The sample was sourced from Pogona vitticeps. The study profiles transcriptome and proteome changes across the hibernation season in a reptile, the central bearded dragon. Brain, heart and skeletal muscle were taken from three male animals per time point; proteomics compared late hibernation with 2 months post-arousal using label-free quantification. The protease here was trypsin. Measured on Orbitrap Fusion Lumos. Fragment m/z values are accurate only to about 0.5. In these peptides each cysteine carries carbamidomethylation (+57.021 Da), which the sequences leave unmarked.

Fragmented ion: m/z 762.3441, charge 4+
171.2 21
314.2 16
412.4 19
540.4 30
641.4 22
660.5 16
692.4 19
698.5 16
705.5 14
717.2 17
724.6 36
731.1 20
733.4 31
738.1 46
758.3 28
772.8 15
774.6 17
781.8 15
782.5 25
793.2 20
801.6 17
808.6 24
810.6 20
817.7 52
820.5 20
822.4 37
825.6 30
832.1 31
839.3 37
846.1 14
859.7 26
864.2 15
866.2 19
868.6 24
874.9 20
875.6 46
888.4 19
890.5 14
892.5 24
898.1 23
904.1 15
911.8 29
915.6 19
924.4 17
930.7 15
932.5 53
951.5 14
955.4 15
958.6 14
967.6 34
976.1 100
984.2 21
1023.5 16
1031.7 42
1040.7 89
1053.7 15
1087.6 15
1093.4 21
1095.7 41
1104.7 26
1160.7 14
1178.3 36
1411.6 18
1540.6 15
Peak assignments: 540.4 (y5), 698.5 (y7 +SA), 724.6 (y13²⁺), 781.8 (y14²⁺ +D), 817.7 (y15²⁺ +A), 874.9 (y16²⁺ +D), 932.5 (y17²⁺ +D), 976.1 (y18²⁺ +S), 1040.7 (y19²⁺ +E), 1104.7 (y20²⁺ +Q), 1178.3 (y21²⁺ +F), 314.2 (b3 +VVD), 692.4 (b6 +YSQ), 839.3 (b7 +F), 967.6 (b8 +Q), 951.5 (y9-H2O), 808.6 (y15-H2O²⁺), 866.2 (y16-H2O²⁺), 1095.7 (y20-H2O²⁺), 171.2 (a2), 758.3 (precursor-H2O⁴⁺)
Peptide call: VVDYSQFQESDDADEEYGRDSAPPAKK (very likely)
Error: -0.1 ppm; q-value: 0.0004